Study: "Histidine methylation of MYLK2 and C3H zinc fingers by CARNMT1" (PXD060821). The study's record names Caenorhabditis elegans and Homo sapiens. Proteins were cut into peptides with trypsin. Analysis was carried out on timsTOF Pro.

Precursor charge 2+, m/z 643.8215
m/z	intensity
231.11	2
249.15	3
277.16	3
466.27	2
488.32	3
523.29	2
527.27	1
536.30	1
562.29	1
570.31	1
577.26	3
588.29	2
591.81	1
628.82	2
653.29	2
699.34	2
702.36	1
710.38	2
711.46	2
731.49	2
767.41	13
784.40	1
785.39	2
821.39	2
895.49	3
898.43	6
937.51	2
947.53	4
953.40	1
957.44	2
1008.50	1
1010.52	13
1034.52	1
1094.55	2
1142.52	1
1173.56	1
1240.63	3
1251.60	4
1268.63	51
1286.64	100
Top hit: (+42.01)-SFDKGPFATFK (prob. 75%)
Measured neutral mass: 1285.628 Da
Annotated peaks:
277.16  y2-NH3
466.27  y4
577.26  b5
710.38  y6
767.41  y7
821.39  b7
895.49  y8
1010.52  y9
1286.64  prec